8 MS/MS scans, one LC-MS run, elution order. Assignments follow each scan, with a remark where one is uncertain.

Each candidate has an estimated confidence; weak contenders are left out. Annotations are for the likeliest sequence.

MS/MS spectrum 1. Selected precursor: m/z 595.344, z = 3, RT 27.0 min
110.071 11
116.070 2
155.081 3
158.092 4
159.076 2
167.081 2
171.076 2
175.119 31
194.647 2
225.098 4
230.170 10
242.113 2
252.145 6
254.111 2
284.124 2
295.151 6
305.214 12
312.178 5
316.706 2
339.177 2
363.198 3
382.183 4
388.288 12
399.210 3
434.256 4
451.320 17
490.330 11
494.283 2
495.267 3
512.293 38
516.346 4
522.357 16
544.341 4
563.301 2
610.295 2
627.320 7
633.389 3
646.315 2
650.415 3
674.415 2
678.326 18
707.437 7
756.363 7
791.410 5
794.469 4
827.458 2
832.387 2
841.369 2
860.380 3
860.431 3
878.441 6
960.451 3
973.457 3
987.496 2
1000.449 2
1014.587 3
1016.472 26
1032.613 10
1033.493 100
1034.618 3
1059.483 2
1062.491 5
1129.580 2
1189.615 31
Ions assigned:
305.214,cleaved tag
451.320,y1
490.330,b2
512.293,y8++
522.357,y2
633.389,y3-NH3
650.415,y3
674.415,b4
707.437,y4
794.469,y5
First choice: K(+304.21)GPSSTGASGQAK(+304.21) 0.70 or (+304.21)-KGPSSTGASGQAK(+304.21) 0.25

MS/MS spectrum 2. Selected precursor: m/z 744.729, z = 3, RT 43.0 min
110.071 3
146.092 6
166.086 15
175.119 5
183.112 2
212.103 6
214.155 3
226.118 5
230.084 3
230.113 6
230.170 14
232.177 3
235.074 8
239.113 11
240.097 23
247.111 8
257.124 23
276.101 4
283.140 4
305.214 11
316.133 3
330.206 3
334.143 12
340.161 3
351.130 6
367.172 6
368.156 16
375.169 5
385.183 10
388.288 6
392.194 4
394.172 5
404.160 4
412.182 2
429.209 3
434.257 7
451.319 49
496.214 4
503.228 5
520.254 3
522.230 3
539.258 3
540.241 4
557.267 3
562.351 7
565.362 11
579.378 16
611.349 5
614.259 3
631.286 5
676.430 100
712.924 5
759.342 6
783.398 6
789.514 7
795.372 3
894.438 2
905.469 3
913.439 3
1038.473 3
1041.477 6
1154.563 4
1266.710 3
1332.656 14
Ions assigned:
183.112,b2-CH4SO
212.103,TQ-H2O internal
226.118,PQ internal
230.113,TQ internal
247.111,b2
257.124,QQ internal
276.101,M(+15.99)Q internal
305.214,cleaved tag
330.206,y3-NH3++
375.169,b3
385.183,QQQ internal
404.160,M(+15.99)QQ internal
429.209,QQAT internal
451.319,y1
503.228,b4
562.351,y2-NH3
579.378,y2
614.259,b5-NH3
631.286,b5
676.430,y3
759.342,b6
789.514,y4
894.438,b8-CH4SO
1041.477,b9-H2O
First choice: VM(+15.99)QQQQQATQQQLPQK(+304.21) 0.99

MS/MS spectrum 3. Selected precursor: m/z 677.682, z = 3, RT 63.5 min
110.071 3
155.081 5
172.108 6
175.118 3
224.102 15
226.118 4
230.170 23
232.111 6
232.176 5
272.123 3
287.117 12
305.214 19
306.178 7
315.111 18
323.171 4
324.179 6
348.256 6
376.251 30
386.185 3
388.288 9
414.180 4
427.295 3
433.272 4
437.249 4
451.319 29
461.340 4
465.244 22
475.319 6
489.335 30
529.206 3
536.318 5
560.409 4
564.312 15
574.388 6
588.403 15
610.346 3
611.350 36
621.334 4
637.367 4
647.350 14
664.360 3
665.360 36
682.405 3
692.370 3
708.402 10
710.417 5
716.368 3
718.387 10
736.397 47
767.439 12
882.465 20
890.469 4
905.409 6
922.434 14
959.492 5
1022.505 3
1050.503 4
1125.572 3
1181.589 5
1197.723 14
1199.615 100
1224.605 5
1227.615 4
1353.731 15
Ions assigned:
226.118,APG internal
272.123,VN(+0.98)G internal
305.214,cleaved tag
306.178,y2++
315.111,PGC(+57.02) internal
414.180,PGC(+57.02)V internal
437.249,a1
451.319,y1
465.244,b1
529.206,PGC(+57.02)VN(+0.98) internal
536.318,a2
564.312,b2
611.350,y2
637.367,a3
647.350,b3-H2O
665.360,b3
708.402,a4
710.417,y3
718.387,b4-H2O
736.397,b4
767.439,y4
882.465,y5
890.469,b6
1022.505,a7
1050.503,b7
First choice: (+304.21)-C(+57.02)VTAPGC(+57.02)VN(+0.98)GVC(+57.02)K(+304.21) 0.90

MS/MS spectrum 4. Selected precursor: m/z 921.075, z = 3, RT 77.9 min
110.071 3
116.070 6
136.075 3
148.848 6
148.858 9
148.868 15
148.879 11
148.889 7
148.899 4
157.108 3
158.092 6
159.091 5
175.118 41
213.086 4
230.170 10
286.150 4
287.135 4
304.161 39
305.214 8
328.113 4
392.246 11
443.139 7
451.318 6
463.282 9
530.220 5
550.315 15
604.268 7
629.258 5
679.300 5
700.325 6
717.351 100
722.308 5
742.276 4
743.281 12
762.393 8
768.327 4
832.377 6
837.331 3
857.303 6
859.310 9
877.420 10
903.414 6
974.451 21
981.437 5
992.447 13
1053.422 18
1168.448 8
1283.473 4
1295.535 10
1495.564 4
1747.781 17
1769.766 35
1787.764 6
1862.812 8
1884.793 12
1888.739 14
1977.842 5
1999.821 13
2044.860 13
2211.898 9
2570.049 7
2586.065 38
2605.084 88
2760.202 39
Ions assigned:
157.108,y1-H2O
158.092,y1-NH3
159.091,immonium W
175.118,y1
213.086,PD internal
286.150,y2-H2O
287.135,y2-NH3
304.161,y2
305.214,cleaved tag
328.113,PDD internal
392.246,b1
463.282,b2
530.220,y4-NH3
550.315,b3
604.268,y5
700.325,y6-NH3
717.351,y6
762.393,b5
832.377,y7
877.420,b6
903.414,y8
974.451,y9
1747.781,y16
1769.766,b14-H2O
1787.764,b14
1884.793,y17
1999.821,y18
2044.860,b17
2211.898,y20
2570.049,b22-NH3
First choice: (+304.21)-SASPDDDLGSSNWEAADLGNEER + a sodium ion in place of a proton (+21.982 Da) (site open) 0.90

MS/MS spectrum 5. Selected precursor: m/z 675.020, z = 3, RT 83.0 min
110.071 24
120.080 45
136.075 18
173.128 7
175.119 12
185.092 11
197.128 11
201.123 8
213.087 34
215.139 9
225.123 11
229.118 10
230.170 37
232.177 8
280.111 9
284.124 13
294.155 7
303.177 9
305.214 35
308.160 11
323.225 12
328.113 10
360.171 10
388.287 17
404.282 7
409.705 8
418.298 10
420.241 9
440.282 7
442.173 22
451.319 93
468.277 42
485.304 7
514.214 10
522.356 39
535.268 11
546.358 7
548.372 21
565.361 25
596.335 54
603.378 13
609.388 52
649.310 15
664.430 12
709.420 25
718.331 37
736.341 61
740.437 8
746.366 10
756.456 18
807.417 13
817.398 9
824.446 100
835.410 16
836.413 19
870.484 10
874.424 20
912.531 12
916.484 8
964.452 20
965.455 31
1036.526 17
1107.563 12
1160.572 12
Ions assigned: no assignments
First choice: no confident match

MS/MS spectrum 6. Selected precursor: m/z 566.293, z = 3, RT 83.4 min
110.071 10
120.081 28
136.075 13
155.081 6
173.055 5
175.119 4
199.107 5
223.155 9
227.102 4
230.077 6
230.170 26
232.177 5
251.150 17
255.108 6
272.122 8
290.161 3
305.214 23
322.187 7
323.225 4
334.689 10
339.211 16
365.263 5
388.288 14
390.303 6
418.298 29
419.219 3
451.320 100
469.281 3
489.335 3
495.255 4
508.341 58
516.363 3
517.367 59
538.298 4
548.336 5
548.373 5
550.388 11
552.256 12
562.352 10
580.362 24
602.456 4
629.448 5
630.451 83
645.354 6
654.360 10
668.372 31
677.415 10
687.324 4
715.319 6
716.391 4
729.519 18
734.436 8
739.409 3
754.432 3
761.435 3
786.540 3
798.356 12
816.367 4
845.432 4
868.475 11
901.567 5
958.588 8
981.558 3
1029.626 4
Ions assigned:
110.071,immonium H
120.081,immonium F
136.075,immonium Y
223.155,a2
251.150,b2
305.214,cleaved tag
339.211,y3++
419.219,b3-H2O
451.320,y1
552.256,b4
562.352,y2-H2O
580.362,y2
677.415,y3
687.324,a5
715.319,b5
734.436,y4
798.356,b6-H2O
816.367,b6
First choice: HLWDYTFGPEK(+304.21) 0.99

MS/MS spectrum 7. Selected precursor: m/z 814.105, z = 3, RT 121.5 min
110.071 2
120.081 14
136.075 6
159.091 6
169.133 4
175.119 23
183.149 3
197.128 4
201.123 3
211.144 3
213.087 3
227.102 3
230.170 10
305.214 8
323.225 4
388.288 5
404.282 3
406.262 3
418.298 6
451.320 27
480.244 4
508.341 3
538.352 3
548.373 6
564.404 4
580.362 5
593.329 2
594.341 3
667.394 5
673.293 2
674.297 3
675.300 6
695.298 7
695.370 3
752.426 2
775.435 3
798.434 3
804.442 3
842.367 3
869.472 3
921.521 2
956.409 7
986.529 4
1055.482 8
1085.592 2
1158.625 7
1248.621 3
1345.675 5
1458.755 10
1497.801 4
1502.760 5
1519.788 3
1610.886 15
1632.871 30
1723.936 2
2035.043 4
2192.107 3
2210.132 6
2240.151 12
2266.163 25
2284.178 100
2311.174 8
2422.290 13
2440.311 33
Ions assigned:
159.091,immonium W
175.119,y1
305.214,cleaved tag
406.262,b1
594.341,b3
921.521,b6
1158.625,y9
1502.760,y12-NH3
1519.788,y12
1632.871,y13
1723.936,b13
2035.043,y17
2440.311,precursor
First choice: (+304.21)-TSTVDLPIESQLLWQLDR + a sodium ion in place of a proton (+21.982 Da) (site open) 0.90

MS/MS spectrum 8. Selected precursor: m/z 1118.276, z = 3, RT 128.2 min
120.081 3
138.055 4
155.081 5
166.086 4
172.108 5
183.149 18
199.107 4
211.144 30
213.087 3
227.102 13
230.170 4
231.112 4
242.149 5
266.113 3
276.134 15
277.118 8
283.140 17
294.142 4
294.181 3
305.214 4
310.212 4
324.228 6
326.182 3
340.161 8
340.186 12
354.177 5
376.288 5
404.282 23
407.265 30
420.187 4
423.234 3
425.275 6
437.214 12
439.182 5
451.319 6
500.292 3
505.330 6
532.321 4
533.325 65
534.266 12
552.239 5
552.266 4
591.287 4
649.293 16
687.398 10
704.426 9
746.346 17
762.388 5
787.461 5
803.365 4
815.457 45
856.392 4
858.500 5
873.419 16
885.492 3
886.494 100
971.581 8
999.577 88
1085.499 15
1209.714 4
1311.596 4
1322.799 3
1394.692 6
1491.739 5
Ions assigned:
120.081,immonium F
155.081,PG internal
166.086,y1
183.149,IP-CO internal
199.107,EP-CO internal
211.144,IP internal
213.087,PD internal
227.102,EP internal
242.149,LQ internal
276.134,y2-H2O
277.118,y2-NH3
283.140,PGQ internal
294.142,y2
305.214,cleaved tag
324.228,IPL internal
340.161,PGQG internal
340.186,PEL internal
354.177,PGQA internal
376.288,a1
404.282,b1
425.275,PLIT internal
437.214,PGQGP internal
439.182,PDPE internal
505.330,a2
533.325,b2
534.266,PGQGPP internal
552.239,PGGQPD internal
552.266,PDPEL internal
687.398,b4
787.461,a5
815.457,b5
858.500,a6
886.494,b6
971.581,a7
999.577,b7
1209.714,b9
1322.799,b10
1394.692,y13
1491.739,y14
First choice: (+304.21)-VEPGQAIPLITVPGQGPPPGGQPDPELLQF 0.90

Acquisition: Sampled organism(s): Mus musculus. Experimental condition: material: chondrocytes; extract: total protein (unenriched); fraction: 04. The digestion used trypsin. Run on Orbitrap Fusion Lumos.